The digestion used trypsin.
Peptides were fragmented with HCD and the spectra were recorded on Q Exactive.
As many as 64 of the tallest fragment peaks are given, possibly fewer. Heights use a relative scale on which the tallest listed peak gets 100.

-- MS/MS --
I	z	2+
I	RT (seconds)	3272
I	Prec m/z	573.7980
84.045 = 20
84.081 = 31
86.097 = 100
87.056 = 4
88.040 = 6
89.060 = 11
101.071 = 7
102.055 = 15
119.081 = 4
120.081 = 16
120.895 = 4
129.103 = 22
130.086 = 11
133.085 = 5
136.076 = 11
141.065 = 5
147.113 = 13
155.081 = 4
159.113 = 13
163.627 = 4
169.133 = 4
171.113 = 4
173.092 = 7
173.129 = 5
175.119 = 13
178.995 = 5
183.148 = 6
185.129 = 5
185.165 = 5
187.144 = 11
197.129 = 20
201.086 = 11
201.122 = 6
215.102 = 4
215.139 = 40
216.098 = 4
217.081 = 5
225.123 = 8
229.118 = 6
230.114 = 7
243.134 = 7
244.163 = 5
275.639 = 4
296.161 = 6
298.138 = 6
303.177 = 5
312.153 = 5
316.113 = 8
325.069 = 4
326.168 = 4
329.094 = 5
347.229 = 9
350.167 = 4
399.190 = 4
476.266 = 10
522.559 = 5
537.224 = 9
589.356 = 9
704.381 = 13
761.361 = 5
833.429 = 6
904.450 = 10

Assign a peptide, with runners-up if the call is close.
{"ELAEDIESLK": "99%"}

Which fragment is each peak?
* 84.045 = immonium E-H2O
* 84.081 = immonium K-NH3
* 86.097 = immonium L/I
* 88.040 = immonium D
* 102.055 = a1
* 129.103 = y1-H2O
* 130.086 = y1-NH3
* 147.113 = y1
* 173.092 = int AE-CO
* 173.129 = int SL-CO
* 185.129 = int LA
* 201.086 = int AE
* 201.122 = int SL
* 215.139 = a2
* 217.081 = int ES
* 225.123 = b2-H2O
* 229.118 = int DI
* 243.134 = b2
* 296.161 = b3-H2O
* 316.113 = int AED
* 347.229 = y3
* 476.266 = y4
* 589.356 = y5
* 704.381 = y6
* 833.429 = y7

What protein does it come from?
Protein CURVATURE THYLAKOID 1A, chloroplastic (CURT1A, O04616), residues 148 to 157 (other genes whose proteins hold it: 1).